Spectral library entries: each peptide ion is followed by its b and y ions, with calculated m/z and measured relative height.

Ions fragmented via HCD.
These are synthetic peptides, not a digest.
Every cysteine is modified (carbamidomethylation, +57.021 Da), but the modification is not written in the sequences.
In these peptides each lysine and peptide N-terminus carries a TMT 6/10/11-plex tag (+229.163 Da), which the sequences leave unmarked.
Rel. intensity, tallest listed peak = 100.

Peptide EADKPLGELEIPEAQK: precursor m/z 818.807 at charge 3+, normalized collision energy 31
peak_mz = 359.213, height = 4, id = b1+ / peak_mz = 376.276, height = 9, id = y1+ / peak_mz = 401.237, height = 24, id = y5++ / peak_mz = 430.250, height = 2, id = b2+ / peak_mz = 451.771, height = 8, id = b4++
peak_mz = 457.779, height = 4, id = y6++ / peak_mz = 500.297, height = 2, id = b5++ / peak_mz = 504.334, height = 7, id = y2+ / peak_mz = 545.277, height = 23, id = b3+ / peak_mz = 556.839, height = 9, id = b6++
peak_mz = 575.371, height = 15, id = y3+ / peak_mz = 585.350, height = 4, id = b7++ / peak_mz = 649.871, height = 20, id = b8++ / peak_mz = 704.414, height = 6, id = y4+ / peak_mz = 706.414, height = 18, id = b9++
peak_mz = 770.935, height = 91, id = b10++ / peak_mz = 801.467, height = 100, id = y5+ / peak_mz = 827.477, height = 80, id = b11++ / peak_mz = 876.003, height = 1, id = b12++ / peak_mz = 902.535, height = 4, id = b4+
peak_mz = 914.551, height = 12, id = y6+ / peak_mz = 940.524, height = 5, id = b13++ / peak_mz = 955.572, height = 19, id = y13++ / peak_mz = 976.043, height = 2, id = b14++ / peak_mz = 1013.085, height = 1, id = y14++
peak_mz = 1040.072, height = 2, id = b15++ / peak_mz = 1043.593, height = 6, id = y7+ / peak_mz = 1048.604, height = 3, id = y15++ / peak_mz = 1112.672, height = 1, id = b6+ / peak_mz = 1156.677, height = 5, id = y8+
peak_mz = 1285.720, height = 1, id = y9+ / peak_mz = 1298.736, height = 2, id = b8+ / peak_mz = 1342.742, height = 3, id = y10+ / peak_mz = 1411.820, height = 1, id = b9+ / peak_mz = 1540.862, height = 6, id = b10+
peak_mz = 1552.878, height = 3, id = y12+ / peak_mz = 1653.946, height = 6, id = b11+

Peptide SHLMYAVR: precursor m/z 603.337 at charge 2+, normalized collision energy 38
peak_mz = 175.119, height = 100, id = y1+ / peak_mz = 274.187, height = 9, id = y2+ / peak_mz = 317.202, height = 34, id = b1+ / peak_mz = 345.224, height = 8, id = y3+ / peak_mz = 349.696, height = 43, id = b4++
peak_mz = 431.228, height = 44, id = b5++ / peak_mz = 445.239, height = 7, id = y7++ / peak_mz = 454.261, height = 64, id = b2+ / peak_mz = 466.747, height = 25, id = b6++ / peak_mz = 508.288, height = 10, id = y4+
peak_mz = 567.345, height = 52, id = b3+ / peak_mz = 639.328, height = 23, id = y5+ / peak_mz = 698.386, height = 49, id = b4+ / peak_mz = 752.412, height = 27, id = y6+ / peak_mz = 861.449, height = 21, id = b5+
peak_mz = 889.471, height = 24, id = y7+ / peak_mz = 932.486, height = 30, id = b6+ / peak_mz = 1031.555, height = 15, id = b7+

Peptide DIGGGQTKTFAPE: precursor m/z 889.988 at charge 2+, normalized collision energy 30
peak_mz = 245.113, height = 15, id = y2+ / peak_mz = 316.150, height = 3, id = y3+ / peak_mz = 345.197, height = 15, id = b1+ / peak_mz = 458.281, height = 8, id = b2+ / peak_mz = 515.303, height = 3, id = b3+
peak_mz = 572.324, height = 2, id = b4+ / peak_mz = 608.359, height = 9, id = b8++ / peak_mz = 629.346, height = 2, id = b5+ / peak_mz = 658.882, height = 14, id = b9++ / peak_mz = 732.417, height = 35, id = b10++
peak_mz = 757.404, height = 3, id = b6+ / peak_mz = 767.935, height = 100, id = b11++ / peak_mz = 816.461, height = 2, id = b12++ / peak_mz = 858.452, height = 3, id = b7+ / peak_mz = 921.524, height = 2, id = y6+
peak_mz = 1321.695, height = 2, id = y11+ / peak_mz = 1434.779, height = 1, id = y12+ / peak_mz = 1534.863, height = 1, id = b11+

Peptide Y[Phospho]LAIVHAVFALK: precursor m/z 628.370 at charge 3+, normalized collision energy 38
peak_mz = 376.276, height = 47, id = y1+ / peak_mz = 473.200, height = 6, id = b1+ / peak_mz = 489.360, height = 38, id = y2+ / peak_mz = 503.770, height = 100, id = b6++ / peak_mz = 507.819, height = 8, id = y7++
peak_mz = 539.288, height = 58, id = b7++ / peak_mz = 560.397, height = 42, id = y3+ / peak_mz = 586.284, height = 10, id = b2+ / peak_mz = 588.823, height = 23, id = b8++ / peak_mz = 657.321, height = 40, id = b3+
peak_mz = 662.357, height = 4, id = b9++ / peak_mz = 697.875, height = 4, id = b10++ / peak_mz = 707.465, height = 78, id = y4+ / peak_mz = 770.405, height = 63, id = b4+ / peak_mz = 806.534, height = 45, id = y5+
peak_mz = 869.474, height = 88, id = b5+ / peak_mz = 877.571, height = 29, id = y6+ / peak_mz = 1014.630, height = 5, id = y7+

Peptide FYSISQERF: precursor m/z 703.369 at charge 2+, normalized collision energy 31
peak_mz = 166.086, height = 9, id = y1+ / peak_mz = 322.187, height = 53, id = y2+ / peak_mz = 377.239, height = 72, id = b1+ / peak_mz = 451.230, height = 8, id = y3+ / peak_mz = 540.302, height = 41, id = b2+
peak_mz = 579.289, height = 8, id = y4+ / peak_mz = 620.830, height = 100, id = b8++ / peak_mz = 627.334, height = 79, id = b3+ / peak_mz = 666.321, height = 29, id = y5+ / peak_mz = 740.418, height = 82, id = b4+
peak_mz = 779.405, height = 18, id = y6+ / peak_mz = 827.450, height = 48, id = b5+ / peak_mz = 866.437, height = 49, id = y7+ / peak_mz = 955.509, height = 33, id = b6+ / peak_mz = 1029.500, height = 100, id = y8+
peak_mz = 1084.551, height = 48, id = b7+

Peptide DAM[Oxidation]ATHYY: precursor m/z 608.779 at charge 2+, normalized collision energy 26
peak_mz = 182.081, height = 2, id = y1+ / peak_mz = 345.145, height = 19, id = y2+ / peak_mz = 345.197, height = 4, id = b1+ / peak_mz = 416.234, height = 2, id = b2+ / peak_mz = 436.710, height = 100, id = b6++
peak_mz = 482.203, height = 14, id = y3+ / peak_mz = 518.242, height = 69, id = b7++ / peak_mz = 563.270, height = 12, id = b3+ / peak_mz = 583.251, height = 3, id = y4+ / peak_mz = 634.307, height = 10, id = b4+
peak_mz = 735.354, height = 39, id = b5+ / peak_mz = 872.413, height = 23, id = b6+

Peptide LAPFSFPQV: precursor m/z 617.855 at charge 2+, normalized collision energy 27
peak_mz = 118.086, height = 2, id = y1+ / peak_mz = 246.145, height = 4, id = y2+ / peak_mz = 343.198, height = 100, id = y3+ / peak_mz = 414.291, height = 12, id = b2+ / peak_mz = 490.266, height = 6, id = y4+
peak_mz = 658.413, height = 8, id = b4+ / peak_mz = 745.445, height = 28, id = b5+ / peak_mz = 892.513, height = 99, id = b6+ / peak_mz = 1117.624, height = 3, id = b8+

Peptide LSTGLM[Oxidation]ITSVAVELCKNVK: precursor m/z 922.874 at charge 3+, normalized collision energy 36
peak_mz = 343.254, height = 78, id = b1+ / peak_mz = 376.276, height = 100, id = y1+ / peak_mz = 430.286, height = 37, id = b2+ / peak_mz = 473.826, height = 12, id = y4++ / peak_mz = 475.344, height = 22, id = y2+
peak_mz = 531.334, height = 24, id = b3+ / peak_mz = 553.841, height = 22, id = y5++ / peak_mz = 588.355, height = 41, id = b4+ / peak_mz = 589.387, height = 41, id = y3+ / peak_mz = 610.383, height = 55, id = y6++
peak_mz = 674.905, height = 35, id = y7++ / peak_mz = 701.440, height = 76, id = b5+ / peak_mz = 724.439, height = 39, id = y8++ / peak_mz = 759.958, height = 47, id = y9++ / peak_mz = 809.492, height = 25, id = y10++
peak_mz = 848.475, height = 57, id = b6+ / peak_mz = 853.008, height = 53, id = y11++ / peak_mz = 903.532, height = 47, id = y12++ / peak_mz = 946.645, height = 24, id = y4+ / peak_mz = 960.074, height = 31, id = y13++
peak_mz = 961.559, height = 24, id = b7+ / peak_mz = 1033.591, height = 6, id = y14++ / peak_mz = 1062.607, height = 20, id = b8+ / peak_mz = 1089.618, height = 10, id = b16++ / peak_mz = 1090.133, height = 4, id = y15++
peak_mz = 1106.676, height = 61, id = y5+ / peak_mz = 1118.644, height = 6, id = y16++ / peak_mz = 1146.639, height = 14, id = b17++ / peak_mz = 1149.639, height = 8, id = b9+ / peak_mz = 1196.173, height = 14, id = b18++
peak_mz = 1212.684, height = 22, id = y18++ / peak_mz = 1219.760, height = 43, id = y6+ / peak_mz = 1248.707, height = 10, id = b10+ / peak_mz = 1319.744, height = 12, id = b11+ / peak_mz = 1348.802, height = 59, id = y7+
peak_mz = 1418.813, height = 4, id = b12+ / peak_mz = 1447.871, height = 31, id = y8+ / peak_mz = 1518.908, height = 43, id = y9+ / peak_mz = 1547.855, height = 6, id = b13+ / peak_mz = 1617.976, height = 6, id = y10+
peak_mz = 1705.008, height = 14, id = y11+

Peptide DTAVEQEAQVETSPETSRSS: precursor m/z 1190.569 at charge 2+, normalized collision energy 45
peak_mz = 193.082, height = 2, id = y2+ / peak_mz = 345.197, height = 87, id = b1+ / peak_mz = 349.183, height = 7, id = y3+ / peak_mz = 436.215, height = 9, id = y4+ / peak_mz = 446.245, height = 76, id = b2+
peak_mz = 517.282, height = 100, id = b3+ / peak_mz = 537.263, height = 21, id = y5+ / peak_mz = 616.350, height = 48, id = b4+ / peak_mz = 666.305, height = 1, id = y6+ / peak_mz = 745.393, height = 34, id = b5+
peak_mz = 763.358, height = 13, id = y7+ / peak_mz = 850.390, height = 6, id = y8+ / peak_mz = 873.452, height = 15, id = b6+ / peak_mz = 951.438, height = 9, id = y9+ / peak_mz = 1002.494, height = 12, id = b7+
peak_mz = 1073.531, height = 7, id = b8+ / peak_mz = 1080.480, height = 3, id = y10+ / peak_mz = 1179.549, height = 3, id = y11+ / peak_mz = 1201.590, height = 4, id = b9+ / peak_mz = 1300.658, height = 1, id = b10+
peak_mz = 1378.645, height = 4, id = y13+ / peak_mz = 1507.687, height = 1, id = y14+ / peak_mz = 1635.746, height = 1, id = y15+

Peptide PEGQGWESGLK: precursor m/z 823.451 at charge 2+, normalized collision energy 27
peak_mz = 327.223, height = 4, id = b1+ / peak_mz = 376.276, height = 91, id = y1+ / peak_mz = 456.266, height = 100, id = b2+ / peak_mz = 489.360, height = 14, id = y2+ / peak_mz = 513.287, height = 23, id = b3+
peak_mz = 546.381, height = 31, id = y3+ / peak_mz = 633.413, height = 73, id = y4+ / peak_mz = 641.346, height = 45, id = b4+ / peak_mz = 698.367, height = 24, id = b5+ / peak_mz = 762.456, height = 30, id = y5+
peak_mz = 884.446, height = 22, id = b6+ / peak_mz = 948.535, height = 12, id = y6+ / peak_mz = 1005.557, height = 31, id = y7+ / peak_mz = 1013.489, height = 33, id = b7+ / peak_mz = 1100.521, height = 11, id = b8+
peak_mz = 1157.542, height = 10, id = b9+ / peak_mz = 1190.637, height = 36, id = y9+ / peak_mz = 1270.627, height = 18, id = b10+